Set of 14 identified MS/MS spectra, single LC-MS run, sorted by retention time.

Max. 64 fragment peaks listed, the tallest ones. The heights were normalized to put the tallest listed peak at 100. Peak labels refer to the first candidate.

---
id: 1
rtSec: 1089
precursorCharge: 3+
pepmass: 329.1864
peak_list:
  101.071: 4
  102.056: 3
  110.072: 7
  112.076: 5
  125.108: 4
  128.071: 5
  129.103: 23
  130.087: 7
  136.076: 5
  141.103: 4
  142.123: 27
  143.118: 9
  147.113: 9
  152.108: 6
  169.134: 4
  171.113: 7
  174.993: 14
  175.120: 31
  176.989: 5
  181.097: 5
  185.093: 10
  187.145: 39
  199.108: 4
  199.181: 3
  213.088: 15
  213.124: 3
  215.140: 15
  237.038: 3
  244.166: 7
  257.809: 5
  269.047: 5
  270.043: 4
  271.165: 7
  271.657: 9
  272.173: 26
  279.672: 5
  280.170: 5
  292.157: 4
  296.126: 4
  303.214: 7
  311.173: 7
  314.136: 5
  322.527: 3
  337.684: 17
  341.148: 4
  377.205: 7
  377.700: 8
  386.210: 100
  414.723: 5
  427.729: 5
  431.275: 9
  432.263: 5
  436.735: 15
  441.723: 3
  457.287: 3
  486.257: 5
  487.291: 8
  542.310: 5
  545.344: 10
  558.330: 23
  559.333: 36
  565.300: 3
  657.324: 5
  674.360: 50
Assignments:
mz,ion
175.12,y1 +R
303.21,y2 +K
431.28,y3 +Q
559.33,y4 +Q
280.17,y4(2+)
674.36,y5 +D
337.68,y5(2+)
386.21,y6(2+) +P
257.81,y6(3+)
436.74,y7(2+) +T
215.14,b2 +IT
542.31,y4-NH3
271.66,y4-NH3(2+)
377.21,y6-H2O(2+)
377.70,y6-NH3(2+)
427.73,y7-H2O(2+)
187.15,a2
171.11,internal TP-CO
181.10,internal TP-H2O
185.09,internal PD-CO
199.11,internal TP
213.09,internal PD
296.13,internal TPD-H2O
314.14,internal TPD
341.15,internal PDQ
101.07,immonium Q
ID: ITPDQQKR
Certainty: 0.99
Source protein: Ras-related protein Rab-8A (RAB8A, P61006); Order not shown by the fragments: none

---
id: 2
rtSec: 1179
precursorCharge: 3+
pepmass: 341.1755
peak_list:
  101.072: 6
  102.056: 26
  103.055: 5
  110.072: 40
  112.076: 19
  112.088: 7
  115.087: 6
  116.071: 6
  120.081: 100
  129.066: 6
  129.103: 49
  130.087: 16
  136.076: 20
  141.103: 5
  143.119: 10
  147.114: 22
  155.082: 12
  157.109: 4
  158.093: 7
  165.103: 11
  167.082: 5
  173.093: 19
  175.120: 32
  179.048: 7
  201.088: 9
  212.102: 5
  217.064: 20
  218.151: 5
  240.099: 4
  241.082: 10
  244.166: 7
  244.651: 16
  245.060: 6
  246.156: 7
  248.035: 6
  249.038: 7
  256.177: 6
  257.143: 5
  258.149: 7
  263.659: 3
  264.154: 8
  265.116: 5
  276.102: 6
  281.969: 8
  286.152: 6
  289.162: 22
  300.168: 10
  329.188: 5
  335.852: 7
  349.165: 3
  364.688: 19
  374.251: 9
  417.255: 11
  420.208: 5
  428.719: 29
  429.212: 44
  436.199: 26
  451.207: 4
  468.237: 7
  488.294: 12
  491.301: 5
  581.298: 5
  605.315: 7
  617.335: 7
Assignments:
mz,ion
175.12,y1 +R
289.16,y2 +N
417.26,y3 +K
488.29,y4 +A
244.65,y4(2+)
617.34,y5 +E
157.11,y1-H2O
158.09,y1-NH3
300.17,y5-H2O(2+)
364.69,y6-H2O(2+)
428.72,y7-H2O(2+)
429.21,y7-NH3(2+)
101.07,immonium Q
102.06,immonium E
112.09,immonium R-NH3
120.08,immonium F
ID: FQEEAKNR
Certainty: 0.98
Order not shown by the fragments: F1-E3

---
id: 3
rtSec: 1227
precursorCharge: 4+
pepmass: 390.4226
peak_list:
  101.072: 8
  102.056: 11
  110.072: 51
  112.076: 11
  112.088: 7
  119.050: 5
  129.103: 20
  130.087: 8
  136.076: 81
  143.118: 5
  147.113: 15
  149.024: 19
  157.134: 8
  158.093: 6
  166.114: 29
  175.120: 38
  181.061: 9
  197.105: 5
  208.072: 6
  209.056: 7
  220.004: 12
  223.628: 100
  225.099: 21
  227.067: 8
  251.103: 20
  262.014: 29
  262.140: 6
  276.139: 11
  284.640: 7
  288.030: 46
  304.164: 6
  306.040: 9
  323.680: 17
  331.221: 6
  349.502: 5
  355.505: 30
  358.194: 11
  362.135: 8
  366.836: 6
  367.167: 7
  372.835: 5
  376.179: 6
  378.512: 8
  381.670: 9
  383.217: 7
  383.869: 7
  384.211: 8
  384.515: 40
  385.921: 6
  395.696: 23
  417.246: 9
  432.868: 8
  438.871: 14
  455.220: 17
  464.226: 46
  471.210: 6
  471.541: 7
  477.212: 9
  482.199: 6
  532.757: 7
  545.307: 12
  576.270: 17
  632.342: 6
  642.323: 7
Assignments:
mz,ion
175.12,y1 +R
331.22,y2 +R
166.11,y2(2+)
223.63,y3(2+) +D
395.70,y6(2+) +TQD
464.23,y7(2+) +H
532.76,y8(2+) +H
355.51,y8(3+)
576.27,y9(2+) +S
384.52,y9(3+)
438.87,y10(3+) +Y
477.21,y11(3+) +N[Deamidated]
158.09,y1-NH3
455.22,y7-H2O(2+)
227.07,b2-H2O
102.06,a1
385.92,prec-H2O(4+)
197.11,internal SH-CO
225.10,internal SH
251.10,internal YS
482.20,internal HTQD
101.07,immonium Q
110.07,immonium H
112.09,immonium R-NH3
136.08,immonium Y
ID: EN[Deamidated]YSHHTQDDRR
Certainty: 0.99
Source protein: TATA-binding protein-associated factor 2N (TAF15, Q92804); Order not shown by the fragments: T7-D9

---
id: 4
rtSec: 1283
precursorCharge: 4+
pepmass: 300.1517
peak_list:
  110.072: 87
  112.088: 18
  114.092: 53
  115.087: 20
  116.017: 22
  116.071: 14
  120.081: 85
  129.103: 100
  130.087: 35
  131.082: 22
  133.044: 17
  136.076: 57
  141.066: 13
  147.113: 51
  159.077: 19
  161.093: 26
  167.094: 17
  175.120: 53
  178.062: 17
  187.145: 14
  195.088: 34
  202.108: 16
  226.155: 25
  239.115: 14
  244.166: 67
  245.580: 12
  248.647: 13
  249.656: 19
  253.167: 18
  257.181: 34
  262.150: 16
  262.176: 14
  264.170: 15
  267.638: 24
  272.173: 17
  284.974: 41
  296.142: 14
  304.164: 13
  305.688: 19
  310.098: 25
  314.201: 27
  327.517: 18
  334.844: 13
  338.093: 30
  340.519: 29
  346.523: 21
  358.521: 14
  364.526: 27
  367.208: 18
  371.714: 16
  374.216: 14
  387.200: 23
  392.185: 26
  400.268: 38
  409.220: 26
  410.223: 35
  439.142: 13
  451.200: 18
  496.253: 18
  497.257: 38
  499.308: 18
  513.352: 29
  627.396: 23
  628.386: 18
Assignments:
mz,ion
147.11,y1 +K
244.17,y2 +P
400.27,y3 +R
513.35,y4 +L
257.18,y4(2+)
627.40,y5 +N
314.20,y5(2+)
371.71,y6(2+) +N[Deamidated]
327.52,y8(3+) +HT
346.52,y9(3+) +G
178.06,b3(2+) +C[Carbamidomethyl]GH
129.10,y1-H2O
130.09,y1-NH3
226.16,y2-H2O
305.69,y5-NH3(2+)
133.04,a1
110.07,immonium H
112.09,immonium R-NH3
ID: C[Carbamidomethyl]GHTN[Deamidated]NLRPK
Certainty: 0.90
Competing matches: C[Carbamidomethyl]GHTNN[Deamidated]LRPK - 0.10
Too few site-determining ions to place the modification firmly.
Source protein: Ubiquitin-ribosomal protein eL40 fusion protein (UBA52, P62987); Order not shown by the fragments: none

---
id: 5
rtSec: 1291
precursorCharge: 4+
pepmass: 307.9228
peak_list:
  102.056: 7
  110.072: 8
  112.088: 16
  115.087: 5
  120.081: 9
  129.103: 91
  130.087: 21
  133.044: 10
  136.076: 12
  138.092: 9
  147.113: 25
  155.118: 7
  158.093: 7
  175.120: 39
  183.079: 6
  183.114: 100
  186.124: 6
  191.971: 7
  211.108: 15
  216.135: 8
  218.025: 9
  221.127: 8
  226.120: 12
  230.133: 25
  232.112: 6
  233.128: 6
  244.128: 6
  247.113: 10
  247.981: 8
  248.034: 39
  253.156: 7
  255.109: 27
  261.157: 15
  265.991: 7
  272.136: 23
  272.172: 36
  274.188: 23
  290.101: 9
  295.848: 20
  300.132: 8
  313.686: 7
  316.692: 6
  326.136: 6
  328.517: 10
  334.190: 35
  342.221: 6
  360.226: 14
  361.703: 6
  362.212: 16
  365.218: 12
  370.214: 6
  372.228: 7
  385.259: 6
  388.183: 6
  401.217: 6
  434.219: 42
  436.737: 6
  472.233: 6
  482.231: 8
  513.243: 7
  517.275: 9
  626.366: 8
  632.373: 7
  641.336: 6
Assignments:
mz,ion
147.11,y1 +K
261.16,y2 +N
360.23,y3 +V
632.37,y6 +GSK
316.69,y6(2+)
365.22,y7(2+) +P
295.85,y8(3+) +R
334.19,y9(3+) +D
129.10,y1-H2O
130.09,y1-NH3
244.13,y2-NH3
211.11,b2-H2O
326.14,b3-H2O
102.06,a1
372.23,internal GSKV
112.09,immonium R-NH3
ID: EVDRPGSKVNK
Certainty: 0.99
Source protein: Large ribosomal subunit protein uL3 (RPL3, P39023); Order not shown by the fragments: E1-V2, G6-K8

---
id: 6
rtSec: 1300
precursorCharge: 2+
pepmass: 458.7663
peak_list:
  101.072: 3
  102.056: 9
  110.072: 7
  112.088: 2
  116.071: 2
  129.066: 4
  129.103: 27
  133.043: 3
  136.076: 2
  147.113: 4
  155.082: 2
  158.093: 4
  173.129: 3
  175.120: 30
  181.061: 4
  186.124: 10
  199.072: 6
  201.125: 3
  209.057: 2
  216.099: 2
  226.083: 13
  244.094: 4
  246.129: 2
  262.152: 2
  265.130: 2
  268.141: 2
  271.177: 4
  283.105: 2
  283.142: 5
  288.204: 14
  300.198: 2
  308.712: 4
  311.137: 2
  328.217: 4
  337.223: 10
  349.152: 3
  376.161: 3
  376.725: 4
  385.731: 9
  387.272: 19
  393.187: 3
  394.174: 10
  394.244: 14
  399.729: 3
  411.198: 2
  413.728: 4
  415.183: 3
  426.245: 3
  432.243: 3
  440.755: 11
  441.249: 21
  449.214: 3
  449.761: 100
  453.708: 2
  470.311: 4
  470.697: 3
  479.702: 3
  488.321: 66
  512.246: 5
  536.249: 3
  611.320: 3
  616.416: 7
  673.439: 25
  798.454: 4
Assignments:
mz,ion
175.12,y1 +R
288.20,y2 +I
387.27,y3 +V
488.32,y4 +T
616.42,y5 +K
308.71,y5(2+)
673.44,y6 +G
337.22,y6(2+)
394.24,y7(2+) +N
244.09,b2 +EN
158.09,y1-NH3
271.18,y2-NH3
470.31,y4-H2O
300.20,y5-NH3(2+)
328.22,y6-H2O(2+)
385.73,y7-NH3(2+)
226.08,b2-H2O
283.11,b3-H2O
411.20,b4-H2O
512.25,b5-H2O
611.32,b6-H2O
102.06,a1
216.10,a2
449.76,prec-H2O(2+)
173.13,internal TV-CO
186.12,internal GK
201.13,internal TV
112.09,immonium R-NH3
ID: ENGKTVIR
Certainty: 0.99
Source protein: Proteasome subunit alpha type-4 (PSMA4, P25789); Order not shown by the fragments: none

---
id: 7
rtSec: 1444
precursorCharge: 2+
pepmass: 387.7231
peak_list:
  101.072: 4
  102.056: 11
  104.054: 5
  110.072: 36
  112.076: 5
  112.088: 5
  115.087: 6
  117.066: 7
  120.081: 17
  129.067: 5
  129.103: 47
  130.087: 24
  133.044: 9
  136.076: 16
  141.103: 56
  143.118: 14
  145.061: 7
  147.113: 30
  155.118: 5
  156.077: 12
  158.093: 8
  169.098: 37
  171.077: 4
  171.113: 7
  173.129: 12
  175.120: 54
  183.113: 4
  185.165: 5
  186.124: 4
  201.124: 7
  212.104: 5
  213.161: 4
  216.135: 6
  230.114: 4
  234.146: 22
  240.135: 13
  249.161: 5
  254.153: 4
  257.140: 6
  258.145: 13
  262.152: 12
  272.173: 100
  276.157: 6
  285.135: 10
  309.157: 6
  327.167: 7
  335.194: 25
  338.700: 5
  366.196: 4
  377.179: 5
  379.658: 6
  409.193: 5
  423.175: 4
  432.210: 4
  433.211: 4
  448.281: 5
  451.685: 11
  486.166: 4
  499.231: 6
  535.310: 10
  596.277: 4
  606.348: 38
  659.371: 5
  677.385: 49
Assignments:
mz,ion
147.11,y1 +K
234.15,y2 +S
335.19,y3 +T
448.28,y4 +I
535.31,y5 +S
606.35,y6 +A
677.39,y7 +A
169.10,b2 +PA
240.14,b3 +A
327.17,b4 +S
129.10,y1-H2O
130.09,y1-NH3
216.14,y2-H2O
659.37,y7-H2O
309.16,b4-H2O
141.10,a2
212.10,internal AAS-H2O
230.11,internal AAS
ID: PAASITSK
Certainty: 0.99
Source protein: BUB3-interacting and GLEBS motif-containing protein ZNF207 (ZNF207, O43670); Order not shown by the fragments: none

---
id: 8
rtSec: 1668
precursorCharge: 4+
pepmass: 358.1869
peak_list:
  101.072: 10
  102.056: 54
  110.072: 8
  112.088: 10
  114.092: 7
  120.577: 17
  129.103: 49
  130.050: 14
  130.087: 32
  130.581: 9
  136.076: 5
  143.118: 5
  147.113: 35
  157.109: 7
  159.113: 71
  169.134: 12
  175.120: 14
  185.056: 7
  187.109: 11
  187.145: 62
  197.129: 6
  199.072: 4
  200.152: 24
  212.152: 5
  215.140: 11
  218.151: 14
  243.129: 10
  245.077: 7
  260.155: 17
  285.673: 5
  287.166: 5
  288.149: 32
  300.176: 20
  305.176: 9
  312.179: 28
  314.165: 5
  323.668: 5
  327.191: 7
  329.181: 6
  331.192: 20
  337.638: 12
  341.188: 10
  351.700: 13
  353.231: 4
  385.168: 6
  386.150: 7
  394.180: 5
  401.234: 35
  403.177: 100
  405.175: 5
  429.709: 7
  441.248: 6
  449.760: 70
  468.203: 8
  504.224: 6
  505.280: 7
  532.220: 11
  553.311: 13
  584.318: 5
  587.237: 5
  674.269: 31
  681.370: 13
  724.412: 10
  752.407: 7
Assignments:
mz,ion
147.11,y1 +K
218.15,y2 +A
351.70,y6(2+)
401.23,y7(2+) +V
449.76,y8(2+) +P
300.18,y8(3+)
288.15,b2 +RM
403.18,b3 +D
532.22,b4 +E
129.10,y1-H2O
130.09,y1-NH3
329.18,y3-NH3
441.25,y8-NH3(2+)
505.28,y9-H2O(2+)
385.17,b3-H2O
386.15,b3-NH3
260.16,a2
504.22,a4
353.23,internal PVR
553.31,internal PVRAE
681.37,internal PVRAEQ
101.07,immonium Q
102.06,immonium E
112.09,immonium R-NH3
ID: RMDEPVRAEQAK
Certainty: 0.99
Source protein: LLGL scribble cell polarity complex component 2 (LLGL2, Q6P1M3); Order not shown by the fragments: R1-M2, R7-Q10

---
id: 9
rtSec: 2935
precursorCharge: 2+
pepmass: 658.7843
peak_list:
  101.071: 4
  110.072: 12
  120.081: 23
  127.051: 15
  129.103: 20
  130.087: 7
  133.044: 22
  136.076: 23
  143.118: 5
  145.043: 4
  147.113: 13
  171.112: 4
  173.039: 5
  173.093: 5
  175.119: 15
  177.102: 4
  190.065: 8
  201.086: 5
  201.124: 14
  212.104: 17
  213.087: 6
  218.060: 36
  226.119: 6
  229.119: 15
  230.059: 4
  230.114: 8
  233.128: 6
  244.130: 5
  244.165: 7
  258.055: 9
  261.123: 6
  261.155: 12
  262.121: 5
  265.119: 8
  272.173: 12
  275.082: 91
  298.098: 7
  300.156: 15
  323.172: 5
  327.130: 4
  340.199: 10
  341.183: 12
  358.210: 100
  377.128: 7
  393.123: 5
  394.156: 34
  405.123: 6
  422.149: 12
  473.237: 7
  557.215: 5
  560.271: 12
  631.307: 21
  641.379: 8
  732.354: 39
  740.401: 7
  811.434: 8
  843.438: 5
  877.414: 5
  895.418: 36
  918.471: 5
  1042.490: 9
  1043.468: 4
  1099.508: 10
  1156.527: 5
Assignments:
mz,ion
147.11,y1 +K
261.16,y2 +N
358.21,y3 +P
473.24,y4 +D
560.27,y5 +S
631.31,y6 +A
732.35,y7 +T
895.42,y8 +Y
1042.49,y9 +F
1099.51,y10 +G
1156.53,y11 +G
218.06,b2 +C[Carbamidomethyl]G
275.08,b3 +G
422.15,b4 +F
129.10,y1-H2O
130.09,y1-NH3
244.13,y2-NH3
340.20,y3-H2O
341.18,y3-NH3
877.41,y8-H2O
133.04,a1
190.07,a2
394.16,a4
173.09,internal TA
212.10,internal PN
213.09,internal DP
262.12,internal GGF
265.12,internal YT
327.13,internal DPN
120.08,immonium F
136.08,immonium Y
ID: C[Carbamidomethyl]GGFYTASDPNK
Certainty: 0.99
Source protein: Myotubularin-related protein 11 (MTMR11, A4FU01); Order not shown by the fragments: none

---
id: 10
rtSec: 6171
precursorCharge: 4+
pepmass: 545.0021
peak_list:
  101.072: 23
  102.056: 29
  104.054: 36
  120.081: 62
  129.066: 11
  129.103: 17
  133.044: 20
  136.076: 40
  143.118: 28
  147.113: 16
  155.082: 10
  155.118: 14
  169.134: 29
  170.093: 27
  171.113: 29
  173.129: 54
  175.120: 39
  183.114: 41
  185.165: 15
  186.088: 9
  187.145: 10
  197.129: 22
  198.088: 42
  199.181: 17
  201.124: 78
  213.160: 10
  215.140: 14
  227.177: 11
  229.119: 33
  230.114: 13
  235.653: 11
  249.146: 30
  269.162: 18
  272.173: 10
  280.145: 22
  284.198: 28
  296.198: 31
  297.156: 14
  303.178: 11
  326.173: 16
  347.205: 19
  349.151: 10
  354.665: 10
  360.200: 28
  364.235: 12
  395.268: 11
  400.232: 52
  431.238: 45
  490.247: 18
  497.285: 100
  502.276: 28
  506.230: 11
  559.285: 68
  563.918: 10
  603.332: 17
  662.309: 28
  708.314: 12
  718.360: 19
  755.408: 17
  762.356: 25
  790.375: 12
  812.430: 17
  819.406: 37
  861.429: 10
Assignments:
mz,ion
175.12,y1 +R
303.18,y2 +Q
360.20,y3 +G
431.24,y4 +A
502.28,y5 +A
662.31,y6 +C[Carbamidomethyl]
201.12,b2 +TV
183.11,b2-H2O
296.20,b3-H2O
173.13,a2
326.17,internal PVE
101.07,immonium Q
102.06,immonium E
104.05,immonium M
133.04,immonium C(cam)
ID: TVLSPVEPSC[Carbamidomethyl]EGMQC[Carbamidomethyl]AAGQR
Certainty: 0.90
Source protein: IgGFc-binding protein (FCGBP, Q9Y6R7); Order not shown by the fragments: T1-V2, L3-Q14

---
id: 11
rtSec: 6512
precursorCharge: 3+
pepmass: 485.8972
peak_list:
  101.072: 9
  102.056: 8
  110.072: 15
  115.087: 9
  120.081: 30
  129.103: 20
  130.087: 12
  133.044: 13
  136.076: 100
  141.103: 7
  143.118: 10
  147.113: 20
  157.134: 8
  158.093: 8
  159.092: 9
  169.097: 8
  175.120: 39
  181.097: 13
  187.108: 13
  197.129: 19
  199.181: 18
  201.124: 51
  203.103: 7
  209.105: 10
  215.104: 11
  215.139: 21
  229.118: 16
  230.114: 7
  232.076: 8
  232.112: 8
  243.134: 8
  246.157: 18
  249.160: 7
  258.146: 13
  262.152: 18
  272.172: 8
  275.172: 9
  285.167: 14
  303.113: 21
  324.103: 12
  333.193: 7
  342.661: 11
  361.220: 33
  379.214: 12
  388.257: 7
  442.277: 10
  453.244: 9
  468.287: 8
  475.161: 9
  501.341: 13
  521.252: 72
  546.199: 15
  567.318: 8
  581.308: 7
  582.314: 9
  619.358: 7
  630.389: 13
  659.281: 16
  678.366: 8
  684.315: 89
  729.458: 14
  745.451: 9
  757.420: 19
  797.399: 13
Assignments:
mz,ion
175.12,y1 +R
262.15,y2 +S
361.22,y3 +V
521.25,y4 +C[Carbamidomethyl]
684.32,y5 +Y
342.66,y5(2+)
797.40,y6 +I
232.08,b2 +C[Carbamidomethyl]A
303.11,b3 +A
659.28,b7
158.09,y1-NH3
133.04,a1
169.10,internal VS-H2O
187.11,internal VS
201.12,internal LD-CO
229.12,internal LD
324.10,internal YC[Carbamidomethyl]
136.08,immonium Y
ID: C[Carbamidomethyl]AALDGAIYC[Carbamidomethyl]VSR
Certainty: 0.99
Source protein: Kelch repeat and BTB domain-containing protein 11 (KBTBD11, O94819); Order not shown by the fragments: C1-A2, L4-A7

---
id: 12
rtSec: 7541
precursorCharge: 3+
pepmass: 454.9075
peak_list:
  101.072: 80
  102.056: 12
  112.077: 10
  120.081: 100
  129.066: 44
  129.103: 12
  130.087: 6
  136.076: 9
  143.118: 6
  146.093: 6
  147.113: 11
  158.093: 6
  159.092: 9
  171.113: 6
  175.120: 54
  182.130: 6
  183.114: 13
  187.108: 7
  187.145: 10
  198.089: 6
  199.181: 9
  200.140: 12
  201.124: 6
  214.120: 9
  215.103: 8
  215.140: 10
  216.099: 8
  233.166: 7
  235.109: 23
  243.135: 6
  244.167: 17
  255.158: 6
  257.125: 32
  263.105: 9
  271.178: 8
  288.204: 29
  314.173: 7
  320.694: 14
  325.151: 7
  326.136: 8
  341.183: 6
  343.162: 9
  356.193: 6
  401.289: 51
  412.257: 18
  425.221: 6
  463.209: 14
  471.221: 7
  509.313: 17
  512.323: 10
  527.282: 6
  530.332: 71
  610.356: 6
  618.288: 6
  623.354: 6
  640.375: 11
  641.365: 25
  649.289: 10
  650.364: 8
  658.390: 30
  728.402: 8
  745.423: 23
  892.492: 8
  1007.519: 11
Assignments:
mz,ion
175.12,y1 +R
288.20,y2 +I
401.29,y3 +L
530.33,y4 +E
658.39,y5 +Q
745.42,y6 +S
892.49,y7 +F
1007.52,y8 +D
129.07,b2 +GA
257.13,b3 +Q
356.19,b4 +V
471.22,b5 +D
618.29,b6 +F
158.09,y1-NH3
271.18,y2-NH3
512.32,y4-H2O
640.38,y5-H2O
641.37,y5-NH3
320.69,y5-H2O(2+)
728.40,y6-NH3
101.07,a2
187.11,internal VD-CO
198.09,internal SQ-H2O
215.10,internal VD
215.14,internal EL-CO
216.10,internal SQ
235.11,internal FS
243.14,internal EL
263.11,internal DF
343.16,internal QVD
102.06,immonium E
120.08,immonium F
ID: GAQVDFSQELIR
Certainty: 0.99
Source protein: Iron-sulfur cluster assembly 2 homolog, mitochondrial (ISCA2, Q86U28); Order not shown by the fragments: G1-A2

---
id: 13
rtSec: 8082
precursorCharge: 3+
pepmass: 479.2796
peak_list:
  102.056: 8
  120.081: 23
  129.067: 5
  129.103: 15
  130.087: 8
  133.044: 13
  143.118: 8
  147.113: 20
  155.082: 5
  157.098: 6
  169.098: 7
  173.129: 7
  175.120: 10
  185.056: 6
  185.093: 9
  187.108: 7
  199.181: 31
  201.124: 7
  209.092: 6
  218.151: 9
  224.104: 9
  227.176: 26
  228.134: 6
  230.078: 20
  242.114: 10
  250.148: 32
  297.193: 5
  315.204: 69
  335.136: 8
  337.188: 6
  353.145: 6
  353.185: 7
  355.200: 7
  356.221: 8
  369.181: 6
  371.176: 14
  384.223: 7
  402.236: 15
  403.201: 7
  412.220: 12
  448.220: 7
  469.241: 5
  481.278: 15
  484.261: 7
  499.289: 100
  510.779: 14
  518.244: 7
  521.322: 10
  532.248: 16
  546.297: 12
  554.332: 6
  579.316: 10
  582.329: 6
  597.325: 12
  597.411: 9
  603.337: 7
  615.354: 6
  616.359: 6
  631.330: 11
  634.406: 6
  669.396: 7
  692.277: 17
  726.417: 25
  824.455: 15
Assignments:
mz,ion
147.11,y1 +K
218.15,y2 +A
315.20,y3 +P
402.24,y4 +S
499.29,y5 +P
250.15,y5(2+)
669.40,y7 +GI
726.42,y8 +G
227.18,b2 +LL
356.22,b3 +E
597.33,b6 +PGS
824.46,b9 +LGG
129.10,y1-H2O
130.09,y1-NH3
201.12,y2-NH3
297.19,y3-H2O
384.22,y4-H2O
481.28,y5-H2O
355.20,y8-NH3(2+)
579.32,b6-H2O
199.18,a2
155.08,internal PG
157.10,internal PS-CO
169.10,internal PA
185.09,internal PS
224.10,internal PGS-H2O
228.13,internal LGG
242.11,internal PGS
353.19,internal PSPA
412.22,internal PGSLG
469.24,internal PGSLGG
102.06,immonium E
ID: LLEPGSLGGIPSPAK
Certainty: 0.99
Source protein: Mitochondrial import inner membrane translocase subunit Tim22 (TIMM22, Q9Y584); Order not shown by the fragments: P4-S6

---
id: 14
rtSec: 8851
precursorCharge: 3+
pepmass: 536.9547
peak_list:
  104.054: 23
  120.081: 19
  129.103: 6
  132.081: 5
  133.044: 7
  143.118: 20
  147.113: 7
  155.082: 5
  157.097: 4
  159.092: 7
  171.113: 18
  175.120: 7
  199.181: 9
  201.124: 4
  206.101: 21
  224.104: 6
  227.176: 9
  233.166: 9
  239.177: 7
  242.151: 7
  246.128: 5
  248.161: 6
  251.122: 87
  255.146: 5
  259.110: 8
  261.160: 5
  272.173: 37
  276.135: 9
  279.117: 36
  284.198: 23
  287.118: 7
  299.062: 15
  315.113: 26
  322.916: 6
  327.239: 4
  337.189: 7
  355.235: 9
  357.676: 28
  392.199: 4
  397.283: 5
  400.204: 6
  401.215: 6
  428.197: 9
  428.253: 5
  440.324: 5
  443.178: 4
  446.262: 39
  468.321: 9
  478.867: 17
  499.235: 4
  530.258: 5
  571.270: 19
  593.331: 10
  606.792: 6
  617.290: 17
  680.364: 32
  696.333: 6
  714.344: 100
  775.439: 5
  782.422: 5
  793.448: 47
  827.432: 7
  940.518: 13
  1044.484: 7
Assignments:
mz,ion
175.12,y1 +R
272.17,y2 +P
401.22,y3 +E
530.26,y4 +E
617.29,y5 +S
714.34,y6 +P
357.68,y6(2+)
827.43,y7 +L
1044.48,y9 +GC[Carbamidomethyl]
571.27,y10(2+) +P
606.79,y11(2+) +A
171.11,b2 +GL
284.20,b3 +L
397.28,b4 +L
468.32,b5 +A
782.42,b8 +PGC[Carbamidomethyl]
255.15,y2-NH3
696.33,y6-H2O
143.12,a2
440.32,a5
315.11,internal PGC[Carbamidomethyl]
428.20,internal PGC[Carbamidomethyl]L
443.18,internal PSEE
133.04,immonium C(cam)
ID: GLLLAPGC[Carbamidomethyl]LPSEEPR
Certainty: 0.99
Source protein: Transmembrane and coiled-coil domain-containing protein 4 (TMCO4, Q5TGY1); Order not shown by the fragments: G1-L2, G7-C8

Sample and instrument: Source organism: Homo sapiens. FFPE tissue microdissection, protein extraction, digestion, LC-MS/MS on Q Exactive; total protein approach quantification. Sample conditions: material: colorectal tissue, microdissected cells (FFPE); clinical group: adenoma. The digesting enzyme was trypsin. Dissociation method: HCD.